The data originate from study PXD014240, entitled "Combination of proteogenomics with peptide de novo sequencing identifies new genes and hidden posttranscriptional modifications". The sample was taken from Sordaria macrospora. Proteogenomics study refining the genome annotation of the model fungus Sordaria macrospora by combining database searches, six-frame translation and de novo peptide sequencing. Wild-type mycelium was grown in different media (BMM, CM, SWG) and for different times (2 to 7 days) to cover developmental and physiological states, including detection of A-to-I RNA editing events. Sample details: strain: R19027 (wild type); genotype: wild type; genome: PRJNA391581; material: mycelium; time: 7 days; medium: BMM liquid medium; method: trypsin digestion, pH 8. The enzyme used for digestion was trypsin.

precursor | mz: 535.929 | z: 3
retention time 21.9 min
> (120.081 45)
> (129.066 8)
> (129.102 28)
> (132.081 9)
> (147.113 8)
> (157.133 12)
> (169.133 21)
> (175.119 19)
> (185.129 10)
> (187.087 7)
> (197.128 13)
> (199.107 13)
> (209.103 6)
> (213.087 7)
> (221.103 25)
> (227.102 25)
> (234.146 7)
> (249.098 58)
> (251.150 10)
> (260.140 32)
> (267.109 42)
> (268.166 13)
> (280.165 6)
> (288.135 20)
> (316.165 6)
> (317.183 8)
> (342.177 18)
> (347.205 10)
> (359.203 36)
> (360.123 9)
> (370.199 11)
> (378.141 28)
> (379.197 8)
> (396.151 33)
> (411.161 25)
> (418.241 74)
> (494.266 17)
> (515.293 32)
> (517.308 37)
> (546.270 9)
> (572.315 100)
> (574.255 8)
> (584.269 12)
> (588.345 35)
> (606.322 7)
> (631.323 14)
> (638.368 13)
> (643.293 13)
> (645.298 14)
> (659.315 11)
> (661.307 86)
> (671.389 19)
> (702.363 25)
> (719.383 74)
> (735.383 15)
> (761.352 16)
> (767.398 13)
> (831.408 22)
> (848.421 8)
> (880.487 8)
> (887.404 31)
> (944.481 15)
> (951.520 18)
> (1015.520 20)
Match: HLHASDPEFGGVPSR, 99%
PTMs: none
Cleavages seen: 8 of 14
Protein match: Amino acid permease/ SLC12A domain-containing protein (SMACR_09625, A0A8S8ZFP5)
Protein positions: 5-19
Measured neutral mass: 1604.765 Da
Stretches of unproven order: H1-L2, H3-D6, G11-V12, P13-S14
Explained peaks: 120.081 is imm. F | 175.119 is y1 | 251.150 is b2 | 342.177 is y3-NH3 | 359.203 is y3 | 370.199 is b3-H2O | 411.161 is internal-HASD | 515.293 is y5 | 572.315 is y6 | 643.293 is b6-H2O | 661.307 is b6 | 702.363 is y7-NH3 | 719.383 is y7 | 848.421 is y8 | 887.404 is b8